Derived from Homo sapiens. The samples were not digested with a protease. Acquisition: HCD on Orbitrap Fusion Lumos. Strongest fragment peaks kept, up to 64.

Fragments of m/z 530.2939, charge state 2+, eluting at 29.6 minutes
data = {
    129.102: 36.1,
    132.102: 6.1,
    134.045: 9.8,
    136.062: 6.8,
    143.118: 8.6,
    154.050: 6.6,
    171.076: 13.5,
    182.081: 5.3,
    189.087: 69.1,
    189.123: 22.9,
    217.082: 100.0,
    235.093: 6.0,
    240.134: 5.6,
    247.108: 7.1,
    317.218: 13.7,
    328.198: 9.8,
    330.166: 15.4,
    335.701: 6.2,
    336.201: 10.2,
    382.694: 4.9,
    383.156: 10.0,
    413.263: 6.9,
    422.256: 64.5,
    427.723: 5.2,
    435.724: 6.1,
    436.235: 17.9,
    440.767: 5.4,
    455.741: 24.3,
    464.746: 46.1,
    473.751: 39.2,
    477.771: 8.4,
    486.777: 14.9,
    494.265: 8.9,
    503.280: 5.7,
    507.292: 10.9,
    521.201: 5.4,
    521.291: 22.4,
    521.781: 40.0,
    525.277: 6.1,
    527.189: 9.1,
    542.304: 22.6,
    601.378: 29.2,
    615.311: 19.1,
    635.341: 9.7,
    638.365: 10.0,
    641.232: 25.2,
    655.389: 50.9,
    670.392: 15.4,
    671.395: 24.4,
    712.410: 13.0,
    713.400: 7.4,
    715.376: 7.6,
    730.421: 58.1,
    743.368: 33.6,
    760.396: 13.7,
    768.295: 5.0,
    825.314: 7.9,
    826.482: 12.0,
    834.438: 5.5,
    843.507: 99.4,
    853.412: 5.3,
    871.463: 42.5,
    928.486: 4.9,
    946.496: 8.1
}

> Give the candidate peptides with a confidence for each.
1) SELERQKGL [secure, 99%]

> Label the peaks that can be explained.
{"y1": 132.10, "a2": 189.09, "y2": 189.12, "b2": 217.08, "y3": 317.22, "b3": 330.17, "int RQK": 413.26, "y7++": 422.26, "b7-NH3++": 427.72, "b7++": 436.24, "b8-H2O++": 455.74, "b8++": 464.75, "y8-H2O++": 477.77, "y8++": 486.78, "precursor-H2O++": 521.29, "precursor-NH3++": 521.78, "int ERQK": 542.30, "y5": 601.38, "b5": 615.31, "y6-H2O": 712.41, "y6-NH3": 713.40, "a6": 715.38, "y6": 730.42, "b6": 743.37, "y7-NH3": 826.48, "y7": 843.51, "b7": 871.46, "b8": 928.49}

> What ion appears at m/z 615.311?
The ion b5 gives the peak at m/z 615.311; it corresponds to the first 5 residues (SELER), charge 1+.